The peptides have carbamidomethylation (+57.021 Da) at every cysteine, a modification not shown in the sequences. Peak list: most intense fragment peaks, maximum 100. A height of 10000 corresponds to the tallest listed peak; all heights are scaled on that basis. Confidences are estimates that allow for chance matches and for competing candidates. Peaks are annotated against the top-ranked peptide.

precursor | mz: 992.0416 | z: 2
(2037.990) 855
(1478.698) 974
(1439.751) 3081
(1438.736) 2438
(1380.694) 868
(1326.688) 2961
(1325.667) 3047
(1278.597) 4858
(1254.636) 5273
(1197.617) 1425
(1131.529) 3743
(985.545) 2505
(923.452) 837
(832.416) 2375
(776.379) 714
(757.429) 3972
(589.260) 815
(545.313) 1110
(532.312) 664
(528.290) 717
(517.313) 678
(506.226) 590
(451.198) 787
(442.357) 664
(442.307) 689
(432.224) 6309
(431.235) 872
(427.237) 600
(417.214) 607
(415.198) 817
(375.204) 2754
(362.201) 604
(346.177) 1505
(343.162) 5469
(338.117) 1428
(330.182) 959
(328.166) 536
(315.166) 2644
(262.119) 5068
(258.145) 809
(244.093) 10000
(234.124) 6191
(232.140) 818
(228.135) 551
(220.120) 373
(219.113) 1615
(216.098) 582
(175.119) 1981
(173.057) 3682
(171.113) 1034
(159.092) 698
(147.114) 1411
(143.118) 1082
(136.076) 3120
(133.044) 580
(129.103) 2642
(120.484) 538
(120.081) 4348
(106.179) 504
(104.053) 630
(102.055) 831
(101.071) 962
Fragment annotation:
175.119 y1
431.235 y3
757.429 y6
985.545 y8
1197.617 y10
1254.636 y11
1325.667 y12
262.119 b2
375.204 b3
432.224 b4
545.313 b5
1439.751 b14
415.198 b4-NH3
528.290 b5-NH3
234.124 a2
517.313 a5
143.118 int. IG-CO
171.113 int. IG
228.135 int. NL
101.071 Imm-Q
120.081 Imm-F
Suggested sequence: NFIGILAGPDIDVNLQQR
ID confidence: very strong
Modified residues: none; Elemental formula: C88H143N25O27; Theoretical neutral mass: 1982.0585 Da; Mass error: +5.1 ppm; Precursor neutral mass: 1982.069 Da; Order taken from the database: N1-F2, P9-D10, I11-D12, V13-N14
Further peaks fit a co-eluting peptide: KLDESLCSPFTGMQVNELFDEGLSQK, charge 3, m/z 991.48; its peaks: y1 147.114, y3 362.201, y5 532.312, y7 776.379, y8 923.452, b11 1278.597

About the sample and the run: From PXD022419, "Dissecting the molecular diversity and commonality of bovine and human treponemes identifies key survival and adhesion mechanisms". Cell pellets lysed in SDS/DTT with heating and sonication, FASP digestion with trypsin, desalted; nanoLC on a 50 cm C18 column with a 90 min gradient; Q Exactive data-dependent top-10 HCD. Proteins were proteolysed with trypsin. What were the spectra measured on? Q Exactive.